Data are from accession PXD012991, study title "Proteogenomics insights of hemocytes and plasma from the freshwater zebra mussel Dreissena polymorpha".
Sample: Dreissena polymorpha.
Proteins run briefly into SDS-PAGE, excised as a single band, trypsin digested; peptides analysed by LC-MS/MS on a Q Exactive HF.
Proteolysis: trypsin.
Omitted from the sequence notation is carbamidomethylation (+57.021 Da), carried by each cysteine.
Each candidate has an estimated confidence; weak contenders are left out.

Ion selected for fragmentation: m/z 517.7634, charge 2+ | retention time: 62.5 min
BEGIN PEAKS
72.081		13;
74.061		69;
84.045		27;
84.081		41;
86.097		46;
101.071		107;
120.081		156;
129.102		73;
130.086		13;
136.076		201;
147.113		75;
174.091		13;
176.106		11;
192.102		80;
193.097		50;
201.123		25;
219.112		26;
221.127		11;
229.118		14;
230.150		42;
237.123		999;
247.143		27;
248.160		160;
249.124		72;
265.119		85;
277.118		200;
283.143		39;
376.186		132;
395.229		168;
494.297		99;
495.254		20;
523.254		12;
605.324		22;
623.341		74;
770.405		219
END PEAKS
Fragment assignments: 147.113 y(1), 248.160 y(2), 395.229 y(3), 494.297 y(4), 623.341 y(5), 770.405 y(6), 265.119 b(2), 129.102 y(1)-H2O, 130.086 y(1)-NH3, 230.150 y(2)-H2O, 605.324 y(5)-H2O, 74.061 a(1), 237.123 a(2), 201.123 EV-CO internal, 221.127 FT-CO internal, 229.118 EV internal, 247.143 VF internal, 249.124 FT internal, 277.118 FE internal, 376.186 FEV internal, 523.254 FEVF internal, 72.081 imm V, 84.045 imm E-H2O, 84.081 imm K-NH3, 120.081 imm F, 136.076 imm Y
Call: TYFEVFTK
ID confidence: very strong
Calculated mass: 1033.5120 Da
Explained intensity: 89%
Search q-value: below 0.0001
From protein: Uncharacterized protein (DPMN_118122, A0A9D4JN80)
Order not shown by the fragments: T1-Y2